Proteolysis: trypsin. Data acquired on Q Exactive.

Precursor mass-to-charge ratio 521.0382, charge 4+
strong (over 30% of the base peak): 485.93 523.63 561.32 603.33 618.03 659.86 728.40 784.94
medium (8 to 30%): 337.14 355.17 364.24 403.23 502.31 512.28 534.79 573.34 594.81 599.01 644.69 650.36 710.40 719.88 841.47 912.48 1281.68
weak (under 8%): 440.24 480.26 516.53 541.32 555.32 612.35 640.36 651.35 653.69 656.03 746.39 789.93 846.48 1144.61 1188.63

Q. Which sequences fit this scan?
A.
* DNGLLLHIHRAMHAVIDR | 99%

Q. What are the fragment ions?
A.
* 403.23 = y3
* 502.31 = y4
* 573.34 = y5
* 710.40 = y6
* 912.48 = y8
* 534.79 = y9(2+)
* 603.33 = y10(2+)
* 659.86 = y11(2+)
* 440.24 = y11(3+)
* 728.40 = y12(2+)
* 485.93 = y12(3+)
* 784.94 = y13(2+)
* 523.63 = y13(3+)
* 841.47 = y14(2+)
* 561.32 = y14(3+)
* 599.01 = y15(3+)
* 618.03 = y16(3+)
* 656.03 = y17(3+)
* 555.32 = y5-H2O
* 1188.63 = y10-NH3
* 594.81 = y10-NH3(2+)
* 651.35 = y11-NH3(2+)
* 719.88 = y12-NH3(2+)
* 746.39 = b7-NH3
* 612.35 = b11-NH3(2+)
* 516.53 = precursor-H2O(4+)